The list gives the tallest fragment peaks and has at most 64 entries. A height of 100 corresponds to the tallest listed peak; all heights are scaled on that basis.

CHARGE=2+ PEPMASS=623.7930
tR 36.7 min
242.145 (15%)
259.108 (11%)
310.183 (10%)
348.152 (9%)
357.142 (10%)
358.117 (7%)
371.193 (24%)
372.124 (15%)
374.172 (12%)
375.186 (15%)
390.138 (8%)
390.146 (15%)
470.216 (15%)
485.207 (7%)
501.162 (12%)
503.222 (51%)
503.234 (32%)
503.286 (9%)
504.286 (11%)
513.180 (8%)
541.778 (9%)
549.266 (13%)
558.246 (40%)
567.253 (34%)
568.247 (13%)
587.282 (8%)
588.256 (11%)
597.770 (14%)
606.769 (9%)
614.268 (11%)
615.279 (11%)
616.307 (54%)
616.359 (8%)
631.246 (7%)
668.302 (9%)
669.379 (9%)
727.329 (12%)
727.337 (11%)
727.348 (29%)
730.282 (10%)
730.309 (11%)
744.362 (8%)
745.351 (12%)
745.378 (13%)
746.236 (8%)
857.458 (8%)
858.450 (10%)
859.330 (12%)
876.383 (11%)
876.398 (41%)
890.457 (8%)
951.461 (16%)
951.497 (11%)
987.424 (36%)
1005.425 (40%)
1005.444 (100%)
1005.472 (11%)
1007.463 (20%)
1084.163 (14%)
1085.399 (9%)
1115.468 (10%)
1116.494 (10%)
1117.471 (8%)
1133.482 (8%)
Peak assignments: 390.146 y2, 503.222 y3, 616.307 y4, 745.351 y5, 876.398 y6, 1005.444 y7, 1133.482 y8, 567.253 y8^2, 242.145 b2, 371.193 b3, 744.362 b6, 857.458 b7, 727.348 y5-H2O, 987.424 y7-H2O, 1115.468 y8-H2O, 558.246 y8-H2O^2, 485.207 b4-NH3, 727.337 b6-NH3, 615.279 precursor-NH3^2
Suggested sequence: LQEMEILY[Phospho]K
Estimated probability: 99%
PTMs: phosphorylation on Y8; Chemical formula: C53H88N11O19PS; From protein: Kinesin-like protein KIF1B (KIF1B, O60333); Protein positions: 682-690; Protein's organism: Homo sapiens; Observed mass: 1245.571 Da; Order taken from the database: Y8-K9

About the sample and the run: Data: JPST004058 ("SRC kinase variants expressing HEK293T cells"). Taxonomy: Homo sapiens. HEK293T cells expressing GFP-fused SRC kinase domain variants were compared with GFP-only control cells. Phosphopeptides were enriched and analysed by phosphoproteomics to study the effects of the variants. Conditions of this sample: strain: HEK293T; material: cell lysate; extract: TiO2 phosphopeptide enrichment. The proteins underwent trypsin digestion.